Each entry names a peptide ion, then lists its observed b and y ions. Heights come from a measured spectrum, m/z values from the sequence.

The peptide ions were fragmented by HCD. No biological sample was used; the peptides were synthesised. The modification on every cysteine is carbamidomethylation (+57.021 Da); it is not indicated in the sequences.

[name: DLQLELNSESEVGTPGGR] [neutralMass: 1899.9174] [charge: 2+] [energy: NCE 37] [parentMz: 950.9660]
386.215 | 100 y4
229.118 | 78 b2
357.177 | 74 b3
544.284 | 45 y6
175.119 | 33 y1
1189.544 | 33 y12
1302.628 | 28 y13
643.352 | 27 y7
1075.501 | 25 y11
859.427 | 21 y9
988.469 | 19 y10
1431.671 | 17 y14
599.304 | 14 b5
470.261 | 13 b4
1544.755 | 11 y15
487.262 | 10 y5
289.162 | 9 y3
$$$$

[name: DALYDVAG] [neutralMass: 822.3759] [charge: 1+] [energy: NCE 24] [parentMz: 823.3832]
677.314 | 100 b6
748.351 | 56 b7
578.246 | 50 b5
300.155 | 46 b3
463.219 | 23 b4
524.235 | 13 y5
187.071 | 5 b2
637.319 | 4 y6
361.172 | 3 y4
246.145 | 2 y3
$$$$

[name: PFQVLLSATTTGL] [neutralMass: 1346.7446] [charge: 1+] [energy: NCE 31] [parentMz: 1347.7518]
373.187 | 100 b3
472.255 | 77 b4
585.340 | 61 b5
698.424 | 29 b6
245.128 | 12 b2
785.456 | 12 b7
856.493 | 6 b8
957.540 | 4 b9
391.219 | 1 y4
492.266 | 1 y5
763.420 | 1 y8
876.504 | 1 y9
$$$$

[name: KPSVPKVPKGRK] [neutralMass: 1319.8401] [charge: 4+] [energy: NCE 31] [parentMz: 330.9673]
585.383 | 100 y5
226.155 | 82 b2
455.303 | 68 y8++
293.195 | 52 y5++
360.235 | 28 y3
398.256 | 26 y11+++
684.452 | 22 y6
548.353 | 18 y10++
488.330 | 17 y4
303.871 | 13 y8+++
342.729 | 12 y6++
313.187 | 8 b3
157.097 | 7 b3++
406.777 | 7 y7++
412.255 | 6 b4
504.837 | 6 y9++
909.599 | 6 y8
147.113 | 5 y1
255.158 | 4 b5++
509.308 | 4 b5
812.547 | 4 y7
392.252 | 3 b11+++
244.669 | 2 y4++
180.621 | 1 y3++
$$$$

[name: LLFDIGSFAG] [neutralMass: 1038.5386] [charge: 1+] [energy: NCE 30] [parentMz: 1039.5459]
489.271 | 100 b4
227.175 | 89 b2
374.244 | 15 b3
602.355 | 8 b5
746.408 | 6 b7
294.145 | 5 y3
551.282 | 5 y6
659.376 | 5 b6
147.076 | 2 y2
381.177 | 2 y4
438.198 | 2 y5
893.477 | 1 b8
$$$$

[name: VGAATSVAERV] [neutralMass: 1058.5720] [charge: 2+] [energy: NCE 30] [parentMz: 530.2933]
761.415 | 100 y7
660.367 | 74 y6
228.134 | 58 b3
960.511 | 55 y10
832.452 | 45 y8
474.267 | 41 y4
157.097 | 37 b2
471.754 | 26 b10++
573.336 | 23 y5
903.489 | 22 y9
299.171 | 19 b4
403.230 | 10 y3
118.086 | 8 y1
274.187 | 8 y2
942.500 | 5 b10
400.219 | 4 b5
381.211 | 3 y7++
$$$$

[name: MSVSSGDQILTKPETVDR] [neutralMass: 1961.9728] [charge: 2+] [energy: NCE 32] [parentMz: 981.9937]
716.357 | 100 y6
1058.584 | 56 y9
945.500 | 46 y8
844.452 | 31 y7
175.119 | 24 y1
1171.668 | 19 y10
219.080 | 13 b2
490.262 | 13 y4
1471.775 | 13 y13
823.423 | 11 y15++
1558.807 | 11 y14
664.261 | 9 b7
1299.727 | 9 y11
737.366 | 7 b14++
779.907 | 7 y14++
792.319 | 7 b8
1645.839 | 7 y15
650.367 | 6 y11++
872.957 | 6 y16++
905.403 | 6 b9
1414.754 | 6 y12
290.146 | 4 y2
318.148 | 4 b3
389.214 | 4 y3
405.180 | 4 b4
586.338 | 4 y10++
$$$$

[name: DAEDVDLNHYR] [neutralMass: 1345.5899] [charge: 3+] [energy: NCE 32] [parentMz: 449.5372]
817.395 | 100 y6
589.284 | 91 y4
409.201 | 72 y6++
187.071 | 66 b2
338.182 | 56 y2
475.241 | 56 y3
702.368 | 56 y5
458.735 | 43 y7++
175.119 | 37 y1
516.249 | 36 y8++
351.688 | 35 y5++
580.770 | 18 y9++
916.464 | 17 y7
295.146 | 16 y4++
238.124 | 9 y3++
316.114 | 9 b3
1031.490 | 7 y8
431.141 | 3 b4
616.289 | 1 y10++
$$$$

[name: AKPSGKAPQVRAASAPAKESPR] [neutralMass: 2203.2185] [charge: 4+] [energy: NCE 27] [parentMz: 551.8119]
669.036 | 100 y20+++
200.139 | 15 b2
636.685 | 11 y19+++
488.246 | 6 y4
607.674 | 6 y18+++
782.931 | 5 y15++
392.719 | 3 y7++
545.969 | 3 y16+++
710.905 | 3 b15++
818.450 | 3 y16++
308.674 | 2 y5++
359.204 | 2 y3
522.290 | 2 y15+++
616.341 | 2 y5
794.950 | 2 b17++
$$$$

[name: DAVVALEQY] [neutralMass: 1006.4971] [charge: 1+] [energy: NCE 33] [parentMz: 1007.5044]
286.140 | 100 b3
456.245 | 57 b5
385.208 | 56 b4
187.071 | 20 b2
310.140 | 10 y2
569.329 | 9 b6
182.081 | 7 y1
439.182 | 2 y3
698.372 | 2 b7
$$$$

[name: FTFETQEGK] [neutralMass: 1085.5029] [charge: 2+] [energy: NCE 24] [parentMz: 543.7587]
838.394 | 100 y7
249.123 | 58 b2
691.326 | 28 y6
562.283 | 23 y5
419.701 | 21 y7++
939.442 | 18 y8
470.225 | 8 y8++
204.134 | 6 y2
461.235 | 5 y4
333.177 | 4 y3
525.234 | 4 b4
396.192 | 2 b3
147.113 | 1 y1
883.383 | 1 b7
$$$$

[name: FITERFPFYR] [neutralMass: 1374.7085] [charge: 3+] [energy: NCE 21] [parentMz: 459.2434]
558.285 | 100 y8++
614.827 | 12 y9++
261.160 | 6 b2
507.761 | 3 y7++
582.303 | 1 y4
$$$$

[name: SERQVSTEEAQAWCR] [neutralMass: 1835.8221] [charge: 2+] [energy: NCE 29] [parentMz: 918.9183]
810.881 | 100 y13++
1237.527 | 50 y10
373.183 | 45 b3
791.362 | 43 y6
175.119 | 36 y1
920.404 | 35 y7
1046.475 | 32 b9
1464.654 | 28 y12
917.432 | 27 b8
1316.608 | 25 b12
1336.595 | 22 y11
1150.495 | 20 y9
1245.571 | 19 b11
521.229 | 16 y3
335.150 | 15 y2
1049.447 | 15 y8
1502.687 | 15 b13
592.266 | 14 y4
1117.512 | 13 b10
600.310 | 12 b5
720.325 | 10 y5
217.082 | 9 b2
501.242 | 9 b4
658.807 | 8 b12++
1662.718 | 7 b14
687.342 | 6 b6
875.402 | 6 y14++
623.289 | 5 b11++
788.390 | 5 b7
559.260 | 4 b10++
$$$$

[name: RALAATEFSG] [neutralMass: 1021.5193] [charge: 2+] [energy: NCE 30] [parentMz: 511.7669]
713.394 | 100 b7
860.462 | 44 b8
163.071 | 41 y2
584.352 | 12 b6
483.304 | 10 b5
310.140 | 9 y3
474.251 | 7 b9++
357.201 | 3 b7++
412.267 | 3 b4
341.230 | 2 b3
430.735 | 1 b8++
$$$$